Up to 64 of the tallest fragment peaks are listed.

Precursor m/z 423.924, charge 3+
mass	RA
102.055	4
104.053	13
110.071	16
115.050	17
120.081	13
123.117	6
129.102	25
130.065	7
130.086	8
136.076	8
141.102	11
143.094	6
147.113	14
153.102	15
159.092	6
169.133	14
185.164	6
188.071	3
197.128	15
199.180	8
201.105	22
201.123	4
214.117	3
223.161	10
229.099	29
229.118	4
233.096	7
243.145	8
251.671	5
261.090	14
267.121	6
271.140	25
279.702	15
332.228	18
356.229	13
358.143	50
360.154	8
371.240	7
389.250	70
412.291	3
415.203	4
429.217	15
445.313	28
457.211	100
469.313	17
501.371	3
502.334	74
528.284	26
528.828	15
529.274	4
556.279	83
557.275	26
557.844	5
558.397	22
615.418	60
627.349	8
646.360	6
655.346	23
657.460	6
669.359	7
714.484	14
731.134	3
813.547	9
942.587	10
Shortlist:
#1 VPMEVVLLK(gg)K (0.99)
PTMs: a diglycine remnant of ubiquitin on K9 | Calculated monoisotopic mass: 1268.7526 Da | Matched intensity: 68% | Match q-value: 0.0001 | Organism: Mus musculus | Precursor neutral mass: 1268.750 Da | Order not shown by the fragments: V1-P2, M3-E4
Peak labels: 102.06 immonium E; 104.05 immonium M; 129.10 y1-H2O; 130.09 y1-NH3; 147.11 y1; 169.13 a2; 197.13 b2; 201.11 int(PM-CO); 201.12 int(EV-CO); 229.10 int(PM); 229.12 int(EV); 233.10 int(ME-CO); 251.67 y3++; 261.09 int(ME); 356.23 int(LK(gg)); 358.14 int(PME); 371.24 y2-H2O; 389.25 y2; 429.22 a4; 457.21 b4; 469.31 int(LLK(gg)); 502.33 y3; 528.28 a5; 556.28 b5; 615.42 y4; 627.35 a6; 655.35 b6; 669.36 int(PMEVVL); 714.48 y5; 813.55 y6

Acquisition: This sample is of Mus musculus origin. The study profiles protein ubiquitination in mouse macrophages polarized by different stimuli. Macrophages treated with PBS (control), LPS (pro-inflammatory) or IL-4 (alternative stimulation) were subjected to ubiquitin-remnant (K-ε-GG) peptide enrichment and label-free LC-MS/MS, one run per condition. Experimental condition: material: macrophages; treatment: interleukin-4; extract: K-ε-GG ubiquitin remnant peptide enrichment. Digested with trypsin. Precursors were fragmented using HCD; instrument: Q Exactive.